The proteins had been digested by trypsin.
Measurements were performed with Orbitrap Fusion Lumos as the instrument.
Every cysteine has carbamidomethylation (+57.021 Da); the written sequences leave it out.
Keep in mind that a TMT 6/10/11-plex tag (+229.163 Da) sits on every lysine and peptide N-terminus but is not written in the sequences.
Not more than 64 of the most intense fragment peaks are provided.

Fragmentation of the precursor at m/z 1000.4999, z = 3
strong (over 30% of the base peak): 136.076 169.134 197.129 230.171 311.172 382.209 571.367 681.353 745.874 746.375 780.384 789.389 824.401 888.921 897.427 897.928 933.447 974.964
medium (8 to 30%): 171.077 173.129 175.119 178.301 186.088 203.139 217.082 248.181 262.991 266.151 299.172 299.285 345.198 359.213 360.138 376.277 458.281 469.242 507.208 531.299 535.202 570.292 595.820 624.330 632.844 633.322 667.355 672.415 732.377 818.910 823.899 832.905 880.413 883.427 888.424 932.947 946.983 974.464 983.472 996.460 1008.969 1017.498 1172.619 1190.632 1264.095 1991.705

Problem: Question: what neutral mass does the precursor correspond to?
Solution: Taking the proton mass 1.00728 off the m/z and then multiplying by 3 gives 2998.478 Da.

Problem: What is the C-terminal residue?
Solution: Alanine [A].

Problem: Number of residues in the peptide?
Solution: Length: 24 residues.

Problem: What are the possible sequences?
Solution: DKEETEGNESSEATSPVNAIYSLA
Match probability: 99%
Other candidates: none

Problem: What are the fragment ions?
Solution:
897.928,b12++ isotope
746.375,b9++ isotope
933.447,b13++ isotope
897.427,b12++
745.874,b9++
824.401,b11-H2O++ isotope
789.389,b10++
230.171,tag ion
681.353,b8++
311.172,int PVN
974.964,b14-NH3++
382.209,int PVNA
169.134,int PV-CO
136.076,immonium Y
197.129,int PV
888.921,b12-NH3++
780.384,b10-H2O++
932.947,b13++
595.820,b6++
823.899,b11-H2O++
974.464,b14-H2O++
832.905,b11++
624.330,b7++
360.138,int EET
186.088,int NA
888.424,b12-H2O++
299.172,int NAI
345.198,b1
983.472,b14++
1190.632,b6
203.139,y2
217.082,int ES
1172.619,b6-H2O
531.299,b5++

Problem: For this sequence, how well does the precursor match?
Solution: Taking 1000.4960 as the calculated m/z, the error equals +3.9 ppm.

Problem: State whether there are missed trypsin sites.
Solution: No cut occurred after K2, so the count is 1.